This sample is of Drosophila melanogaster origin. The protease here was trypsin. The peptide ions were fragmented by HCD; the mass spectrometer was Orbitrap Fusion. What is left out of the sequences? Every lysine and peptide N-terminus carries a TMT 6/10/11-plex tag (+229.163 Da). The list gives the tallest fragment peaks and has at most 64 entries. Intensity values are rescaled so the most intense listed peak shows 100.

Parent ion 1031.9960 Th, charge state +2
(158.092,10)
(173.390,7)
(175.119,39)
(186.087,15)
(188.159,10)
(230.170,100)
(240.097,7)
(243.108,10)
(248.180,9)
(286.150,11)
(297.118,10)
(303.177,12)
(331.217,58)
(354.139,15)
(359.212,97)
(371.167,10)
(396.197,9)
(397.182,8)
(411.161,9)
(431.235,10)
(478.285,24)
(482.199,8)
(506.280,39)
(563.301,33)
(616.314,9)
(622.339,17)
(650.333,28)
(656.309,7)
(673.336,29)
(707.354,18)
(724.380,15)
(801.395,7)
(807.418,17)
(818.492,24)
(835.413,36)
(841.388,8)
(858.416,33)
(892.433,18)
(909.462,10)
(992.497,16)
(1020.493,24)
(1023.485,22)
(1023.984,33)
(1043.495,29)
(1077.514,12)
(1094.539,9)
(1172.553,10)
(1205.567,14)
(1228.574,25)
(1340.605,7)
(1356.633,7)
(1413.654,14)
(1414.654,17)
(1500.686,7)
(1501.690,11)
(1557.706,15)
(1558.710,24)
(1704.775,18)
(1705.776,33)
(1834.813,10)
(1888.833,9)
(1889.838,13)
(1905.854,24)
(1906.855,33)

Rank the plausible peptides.
EFGSGQGQGQGQGGQQQR
Assignment confidence: very high

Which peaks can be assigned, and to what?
{"175.119": "y1 +R", "303.177": "y2 +Q", "431.235": "y3 +Q", "616.314": "y5 +GQ", "673.336": "y6 +G", "801.395": "y7 +Q", "858.416": "y8 +G", "1043.495": "y10 +GQ", "1228.574": "y12 +GQ", "1356.633": "y13 +Q", "1413.654": "y14 +G", "1500.686": "y15 +S", "1557.706": "y16 +G", "1704.775": "y17 +F", "359.212": "b1 +E", "506.280": "b2 +F", "563.301": "b3 +G", "650.333": "b4 +S", "707.354": "b5 +G", "835.413": "b6 +Q", "892.433": "b7 +G", "1020.493": "b8 +Q", "1077.514": "b9 +G", "1205.567": "b10 +Q", "158.092": "y1-NH3", "286.150": "y2-NH3", "656.309": "y6-NH3", "841.388": "y8-NH3", "331.217": "a1", "478.285": "a2", "622.339": "a4", "807.418": "a6", "992.497": "a8", "1023.485": "precursor-NH3^2", "186.087": "internal GQ", "243.108": "internal GQG", "371.167": "internal GQGQ", "230.170": "intact tag", "1023.984": "precursor-NH3^2 iso1", "1414.654": "y14 iso1", "1501.690": "y15 iso1", "1558.710": "y16 iso1", "1705.776": "y17 iso1"}

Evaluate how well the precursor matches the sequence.
Calculation gives m/z 1031.9962, hence an error of -0.2 ppm.